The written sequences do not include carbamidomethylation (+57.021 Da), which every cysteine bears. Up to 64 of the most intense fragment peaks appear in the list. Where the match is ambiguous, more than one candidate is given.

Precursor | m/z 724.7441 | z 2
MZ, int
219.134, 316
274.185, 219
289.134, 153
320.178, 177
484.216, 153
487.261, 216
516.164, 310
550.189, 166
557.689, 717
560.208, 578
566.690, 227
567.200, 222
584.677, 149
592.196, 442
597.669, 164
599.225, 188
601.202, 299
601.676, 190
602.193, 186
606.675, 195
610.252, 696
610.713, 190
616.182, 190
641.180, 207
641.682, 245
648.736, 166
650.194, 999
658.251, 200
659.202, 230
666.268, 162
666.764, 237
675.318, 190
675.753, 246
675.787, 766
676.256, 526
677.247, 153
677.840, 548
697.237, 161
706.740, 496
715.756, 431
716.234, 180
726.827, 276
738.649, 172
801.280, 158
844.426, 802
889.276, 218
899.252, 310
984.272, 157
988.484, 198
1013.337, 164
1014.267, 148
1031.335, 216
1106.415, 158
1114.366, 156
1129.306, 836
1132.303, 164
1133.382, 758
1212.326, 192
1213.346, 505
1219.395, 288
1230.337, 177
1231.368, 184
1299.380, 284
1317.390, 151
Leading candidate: MGGAGGEGS[+79.9663]DDDTSL (prob. 65%); else something else (prob. 35%)
Matched peaks: y2+ 219.134, y3+ 320.178, y8+ 889.276, b7+ 560.208, b10+ 899.252, b11+ 1014.267, b12+ 1129.306, b13+ 1230.337, b14+ 1317.390, b8-H2O+ 599.225, b10-H3PO4+ 801.280, b12-H3PO4+ 1031.335, b13-H2O+ 1212.326, b14-H3PO4+ 1219.395, b14-H2O+ 1299.380, parent-H3PO4++ 675.753, parent-NH3++ 716.234

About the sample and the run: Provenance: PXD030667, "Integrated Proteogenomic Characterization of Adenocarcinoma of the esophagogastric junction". Species: Homo sapiens. The peptides result from digestion with trypsin. Instrument of acquisition: autoflex.